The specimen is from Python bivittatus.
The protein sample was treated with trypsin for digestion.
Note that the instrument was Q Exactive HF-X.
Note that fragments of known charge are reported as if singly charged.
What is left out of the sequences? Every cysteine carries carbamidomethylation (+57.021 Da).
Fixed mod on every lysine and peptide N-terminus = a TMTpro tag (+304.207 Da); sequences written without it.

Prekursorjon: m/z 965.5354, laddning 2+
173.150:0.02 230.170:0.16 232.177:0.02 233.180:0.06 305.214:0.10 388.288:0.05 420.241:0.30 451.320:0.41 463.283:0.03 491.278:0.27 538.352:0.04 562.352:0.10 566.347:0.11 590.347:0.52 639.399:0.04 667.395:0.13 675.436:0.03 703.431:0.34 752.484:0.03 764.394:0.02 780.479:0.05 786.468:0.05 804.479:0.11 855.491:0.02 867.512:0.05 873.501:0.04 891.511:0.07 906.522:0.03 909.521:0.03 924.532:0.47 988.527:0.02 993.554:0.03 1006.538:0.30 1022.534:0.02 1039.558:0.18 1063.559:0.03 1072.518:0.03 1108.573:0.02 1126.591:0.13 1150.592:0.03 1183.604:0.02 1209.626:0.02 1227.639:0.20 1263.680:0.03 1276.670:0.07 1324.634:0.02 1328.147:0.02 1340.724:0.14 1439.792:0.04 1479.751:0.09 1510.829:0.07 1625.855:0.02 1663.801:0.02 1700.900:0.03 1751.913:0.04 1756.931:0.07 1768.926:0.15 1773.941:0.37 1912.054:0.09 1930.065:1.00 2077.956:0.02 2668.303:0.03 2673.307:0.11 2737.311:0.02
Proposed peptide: DAVITSN(deam)GSLTDK [99%]
Elemental formula: C70[13C]14H142N16[15N]4O30
Mass error: +0.6 ppm
Intensity explained: 77%
Backbone bonds with an ion: 12 of 12
Protein match: Alpha-aminoadipic semialdehyde synthase, mitochondrial (AASS, A0A9F3QRM8)
Location: 447-459
Taxon: Python bivittatus
Neutral mass: 1929.056 Da
Residues the ladder does not order: none
Fragment ions:
mz,ion
305.214,cleaved tag
420.241,b1
451.320,y1
463.283,a2
491.278,b2
562.352,a3
566.347,y2
590.347,b3
667.395,y3
675.436,a4
703.431,b4
780.479,y4
786.468,b5-H2O
804.479,b5
867.512,y5
873.501,b6-H2O
891.511,b6
906.522,y6-H2O
924.532,y6
988.527,b7-H2O
1006.538,b7
1022.534,y7-NH3
1039.558,y7
1063.559,b8
1108.573,y8-H2O
1126.591,y8
1150.592,b9
1209.626,y9-H2O
1227.639,y9
1263.680,b10
1340.724,y10
1439.792,y11
1479.751,b12
1510.829,y12
1930.065,p